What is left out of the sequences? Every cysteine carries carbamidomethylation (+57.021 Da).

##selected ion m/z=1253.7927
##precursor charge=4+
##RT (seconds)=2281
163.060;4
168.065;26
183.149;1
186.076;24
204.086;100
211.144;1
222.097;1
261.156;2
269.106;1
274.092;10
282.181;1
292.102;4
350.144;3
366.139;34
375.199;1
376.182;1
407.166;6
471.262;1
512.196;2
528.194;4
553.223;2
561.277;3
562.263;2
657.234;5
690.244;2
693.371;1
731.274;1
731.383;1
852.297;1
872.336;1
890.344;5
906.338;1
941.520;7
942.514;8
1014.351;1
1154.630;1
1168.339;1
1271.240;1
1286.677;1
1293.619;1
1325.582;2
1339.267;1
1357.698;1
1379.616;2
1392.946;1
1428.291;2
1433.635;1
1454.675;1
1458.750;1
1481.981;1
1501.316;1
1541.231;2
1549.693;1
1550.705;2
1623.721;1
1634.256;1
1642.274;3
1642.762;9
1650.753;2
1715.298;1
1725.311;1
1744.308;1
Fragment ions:
y(3) +GGK: 261.156
y(4) +N: 375.199
y(5) +W: 561.277
y(7) +AV: 731.383
y(9) +PI: 941.520
y(9)(2+): 471.262
y(11) +NV: 1154.630
b(2) +MH: 269.106
b(7): 890.344
b(7)-H2O: 872.336
HexNAc-2H2O: 168.065
HexNAc-H2O: 186.076
HexNAc: 204.086
HexHexNAc: 366.139
HexHexNAcFuc: 512.196
Hex2HexNAc: 528.194
Y1(2+): 1642.274
Y1+Fuc(2+): 1715.298
internal-PI-CO: 183.149
internal-PI: 211.144
internal-PIA: 282.181
Y1(2+) isotope: 1642.762
Interpretation: MHYDQSQPPYYNVTAMNVPIAVWNGGK, glycosylated (about 1931 Da of glycan, composition uncertain), taking the precursor as the M+1 isotope peak [highly likely]

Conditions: Proteins were digested with trypsin. Fragmentation = HCD.